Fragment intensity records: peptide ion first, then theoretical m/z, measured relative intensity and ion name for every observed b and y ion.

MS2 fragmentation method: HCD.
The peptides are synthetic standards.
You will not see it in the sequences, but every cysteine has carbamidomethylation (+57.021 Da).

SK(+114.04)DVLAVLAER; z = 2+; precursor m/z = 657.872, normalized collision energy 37
985.5677:100 y(9)
870.5407:41 y(8)
771.4723:67 y(7)
728.3937:2 b(6)
658.3882:56 y(6)
657.3566:3 b(5)
614.3564:1 y(10)²⁺
587.3511:21 y(5)
544.2725:5 b(4)
488.2827:20 y(4)
445.2041:12 b(3)
375.1987:10 y(3)
330.1772:8 b(2)
329.1819:2 b(5)²⁺
304.1616:3 y(2)
175.1190:20 y(1)

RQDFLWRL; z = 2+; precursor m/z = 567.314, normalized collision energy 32
977.5203:34 y(7)
849.4617:24 y(6)
846.4257:43 b(6)
734.4348:100 y(5)
660.3464:99 b(5)
587.3664:7 y(4)
547.2623:27 b(4)
501.7670:56 b(7)²⁺
489.2638:5 y(7)²⁺
474.2823:9 y(3)
423.7165:3 b(6)²⁺
400.1939:100 b(3)
288.2030:6 y(2)
285.1670:7 b(2)
132.1019:14 y(1)

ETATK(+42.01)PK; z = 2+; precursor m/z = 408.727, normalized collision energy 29
687.4036:6 y(6)
586.3559:64 y(5)
515.3188:65 y(4)
414.2711:64 y(3)
293.6816:4 y(5)²⁺
244.1656:100 y(2)
231.0975:4 b(2)
147.1128:47 y(1)

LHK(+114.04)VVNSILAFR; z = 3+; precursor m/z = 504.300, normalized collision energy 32
892.4999:10 b(7)
820.4676:12 y(7)
706.4246:18 y(6)
691.4250:6 b(5)
619.3926:18 y(5)
592.3566:9 b(4)
506.3085:100 y(4)
493.2881:5 b(3)
446.7536:5 b(7)²⁺
393.2245:33 y(3)
346.2161:2 b(5)²⁺
322.1874:8 y(2)
253.6579:3 y(4)²⁺
251.1503:12 b(2)
175.1190:13 y(1)

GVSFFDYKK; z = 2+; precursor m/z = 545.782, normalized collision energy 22
944.4512:3 b(8)
934.4669:76 y(7)
847.4349:21 y(6)
816.3563:3 b(7)
700.3665:27 y(5)
653.2930:3 b(6)
553.2980:10 y(4)
538.2660:2 b(5)
517.2713:6 y(8)²⁺
467.7371:100 y(7)²⁺
438.2711:9 y(3)
424.2211:5 y(6)²⁺
391.1976:2 b(4)
275.2078:3 y(2)
244.1292:14 b(3)
157.0972:37 b(2)
147.1128:8 y(1)

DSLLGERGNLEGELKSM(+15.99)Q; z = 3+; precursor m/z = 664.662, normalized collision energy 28
1184.5906:4 b(11)
1055.5480:10 b(10)
942.4639:13 b(9)
937.4295:8 y(8)
923.4542:4 b(17)²⁺
895.4593:11 y(16)²⁺
838.9172:54 y(15)²⁺
828.4210:2 b(8)
808.3869:31 y(7)
806.4205:2 b(15)²⁺
782.3752:100 y(14)²⁺
771.3995:2 b(7)
753.8645:6 y(13)²⁺
751.3655:7 y(6)
742.3730:3 b(14)²⁺
689.3432:5 y(12)²⁺
622.3229:13 y(5)
592.7990:2 b(11)²⁺
528.2776:6 b(10)²⁺
509.2388:11 y(4)
486.2558:3 b(5)
471.7356:4 b(9)²⁺
429.2344:8 b(4)
381.1439:7 y(3)
316.1503:33 b(3)
294.1118:4 y(2)
203.0663:14 b(2)
147.0764:24 y(1)

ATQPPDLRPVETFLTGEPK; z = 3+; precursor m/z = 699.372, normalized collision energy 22
962.5124:7 y(17)²⁺
898.4831:100 y(16)²⁺
849.9567:9 y(15)²⁺
801.4303:1 y(14)²⁺
743.9169:6 y(13)²⁺
687.3748:1 y(12)²⁺
644.3614:2 y(6)
531.2773:1 y(5)
301.1506:4 b(3)
244.1656:2 y(2)
173.0921:3 b(2)

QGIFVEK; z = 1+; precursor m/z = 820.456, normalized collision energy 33
692.3978:6 y(6)
674.3508:11 b(6)
635.3763:9 y(5)
545.3082:8 b(5)
522.2922:54 y(4)
446.2398:33 b(4)
375.2238:36 y(3)
299.1714:100 b(3)
276.1554:36 y(2)
186.0873:30 b(2)
147.1128:14 y(1)